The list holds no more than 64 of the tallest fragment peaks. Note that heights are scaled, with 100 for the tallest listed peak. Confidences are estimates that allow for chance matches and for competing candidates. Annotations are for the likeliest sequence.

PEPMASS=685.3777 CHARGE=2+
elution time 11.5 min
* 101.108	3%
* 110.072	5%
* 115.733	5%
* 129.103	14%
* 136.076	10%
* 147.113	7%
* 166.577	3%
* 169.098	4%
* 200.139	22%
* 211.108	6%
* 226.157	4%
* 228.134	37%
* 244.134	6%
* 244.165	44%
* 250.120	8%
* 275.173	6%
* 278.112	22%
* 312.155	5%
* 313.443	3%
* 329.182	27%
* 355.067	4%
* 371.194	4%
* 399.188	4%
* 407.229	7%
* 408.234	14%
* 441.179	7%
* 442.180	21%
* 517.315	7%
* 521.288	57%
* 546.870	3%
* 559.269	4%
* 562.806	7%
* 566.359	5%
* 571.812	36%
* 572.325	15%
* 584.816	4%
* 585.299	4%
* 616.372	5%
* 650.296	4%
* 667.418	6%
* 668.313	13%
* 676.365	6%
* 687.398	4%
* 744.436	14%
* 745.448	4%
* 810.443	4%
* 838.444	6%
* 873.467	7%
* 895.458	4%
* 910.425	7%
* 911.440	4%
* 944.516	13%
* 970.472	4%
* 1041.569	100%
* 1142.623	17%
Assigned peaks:
| m/z | ion |
|---|---|
| 101.108 | immonium K |
| 129.103 | y1-H2O |
| 147.113 | y1 |
| 169.098 | internal PA |
| 200.139 | a2 |
| 211.108 | b2-NH3 |
| 228.134 | b2 |
| 275.173 | y3 |
| 312.155 | b3-NH3 |
| 329.182 | b3 |
| 399.188 | internal TPAE |
| 521.288 | y11²⁺ |
| 562.806 | y12-H2O²⁺ |
| 571.812 | y12²⁺ |
| 616.372 | y6 |
| 676.365 | prec-H2O²⁺ |
| 744.436 | y8 |
| 944.516 | y10 |
| 1041.569 | y11 |
| 1142.623 | y12 |
Assignment: NLTPAEGAVNKAGK
Estimated probability: 99%
Modifications: none
Calculated monoisotopic mass: 1368.7361 Da
Explained intensity: 59%
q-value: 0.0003
Protein match: Large ribosomal subunit protein uL15 (rplO, F0RF11)
Location: 5-18
Observed mass: 1368.741 Da
Peptide ends: one end was not made by the enzyme

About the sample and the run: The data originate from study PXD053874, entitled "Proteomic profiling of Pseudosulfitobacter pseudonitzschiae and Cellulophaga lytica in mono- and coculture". Species listed for the study: Cellulophaga lytica and Pseudosulfitobacter pseudonitzschiae. Conditions of this sample: material: cells from agar colonies; medium: RMAR agar (1.2% agar). Proteins were cut into peptides with trypsin. Instrument = Orbitrap Exploris 480; fragmentation = HCD.